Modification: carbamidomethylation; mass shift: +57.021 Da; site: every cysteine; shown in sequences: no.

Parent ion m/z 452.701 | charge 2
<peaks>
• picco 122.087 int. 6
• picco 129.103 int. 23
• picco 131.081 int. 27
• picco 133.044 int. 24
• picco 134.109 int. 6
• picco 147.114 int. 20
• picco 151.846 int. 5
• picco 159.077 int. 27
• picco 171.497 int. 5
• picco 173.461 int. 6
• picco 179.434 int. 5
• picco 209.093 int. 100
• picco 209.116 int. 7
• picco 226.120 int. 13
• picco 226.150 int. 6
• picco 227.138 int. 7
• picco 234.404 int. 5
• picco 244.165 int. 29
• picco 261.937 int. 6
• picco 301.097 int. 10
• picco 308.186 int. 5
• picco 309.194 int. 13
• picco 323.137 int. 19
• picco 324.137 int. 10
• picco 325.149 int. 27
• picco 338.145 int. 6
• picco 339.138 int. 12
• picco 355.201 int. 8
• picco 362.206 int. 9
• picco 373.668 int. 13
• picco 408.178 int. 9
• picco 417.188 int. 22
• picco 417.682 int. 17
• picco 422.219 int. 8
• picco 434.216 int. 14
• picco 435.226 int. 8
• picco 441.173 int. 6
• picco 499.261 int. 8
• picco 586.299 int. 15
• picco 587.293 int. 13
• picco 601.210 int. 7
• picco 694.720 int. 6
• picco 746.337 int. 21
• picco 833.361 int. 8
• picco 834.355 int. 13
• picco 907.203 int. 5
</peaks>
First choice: ASCSHTNK
Assignment confidence: very high
Mods: only the fixed ones
Formula: C34H57N13O14S
Share of listed intensity explained: 37%
Bonds covered: 6 of 7
Stretches of unproven order: T6-N7
Peaks accounted for:
ion	m/z
y1	147.114
y3	362.206
y4	499.261
y5	586.299
y6	746.337
y6(2+)	373.668
y7	833.361
y7(2+)	417.188
b2	159.077
y1-18	129.103
y7-18(2+)	408.178
b3-18	301.097
a2	131.081
imm C(cam)	133.044

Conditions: Sample species: Dicentrarchus labrax. Proteolysis was carried out with trypsin. Source instrument: Orbitrap Exploris 480.